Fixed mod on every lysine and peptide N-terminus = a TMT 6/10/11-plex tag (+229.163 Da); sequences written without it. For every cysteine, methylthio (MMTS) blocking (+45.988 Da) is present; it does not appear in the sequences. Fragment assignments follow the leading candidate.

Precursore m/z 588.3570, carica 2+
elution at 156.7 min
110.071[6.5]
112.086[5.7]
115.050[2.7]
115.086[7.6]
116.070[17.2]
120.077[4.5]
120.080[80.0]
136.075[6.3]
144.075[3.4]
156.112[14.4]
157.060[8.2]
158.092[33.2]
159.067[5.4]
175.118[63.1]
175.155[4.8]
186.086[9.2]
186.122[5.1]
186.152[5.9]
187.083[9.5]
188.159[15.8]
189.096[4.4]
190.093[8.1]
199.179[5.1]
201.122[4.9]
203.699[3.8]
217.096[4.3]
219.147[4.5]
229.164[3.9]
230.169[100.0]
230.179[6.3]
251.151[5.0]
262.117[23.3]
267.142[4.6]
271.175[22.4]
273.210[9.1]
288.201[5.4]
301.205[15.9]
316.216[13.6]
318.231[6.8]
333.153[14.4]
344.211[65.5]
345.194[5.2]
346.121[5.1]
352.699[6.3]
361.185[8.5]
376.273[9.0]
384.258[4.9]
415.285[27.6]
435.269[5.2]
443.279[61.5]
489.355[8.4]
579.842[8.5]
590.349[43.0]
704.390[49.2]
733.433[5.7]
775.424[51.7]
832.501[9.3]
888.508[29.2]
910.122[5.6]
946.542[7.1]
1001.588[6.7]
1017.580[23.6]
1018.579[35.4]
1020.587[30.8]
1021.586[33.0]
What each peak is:
175.118 y1
288.201 y2
733.433 y6
832.501 y7
344.211 b1
443.279 b2
590.349 b3
704.390 b4
775.424 b5
888.508 b6
1001.588 b7
158.092 y1-17
271.175 y2-17
384.258 y3-17
316.216 a1
415.285 a2
579.842 precursor-17^2
186.086 int. NA
262.117 int. FN
333.153 int. FNA
361.185 int. VFN
112.086 Imm-R-17
120.080 Imm-F
230.169 cleaved tag
Candidate peptides:
1. NVFNALIR (confidence 0.99)
Modifications: only the fixed ones | Molecular formula: C51[13C]4H91N14[15N]O13 | Calculated monoisotopic mass: 1174.7025 Da | Explained intensity: 66% | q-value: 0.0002 | Protein's organism: Rattus norvegicus

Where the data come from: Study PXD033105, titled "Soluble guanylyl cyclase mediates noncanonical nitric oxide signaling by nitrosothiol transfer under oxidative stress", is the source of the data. The study's record names Mus musculus and Rattus norvegicus. The digestion used trypsin. Spectra from Q Exactive HF.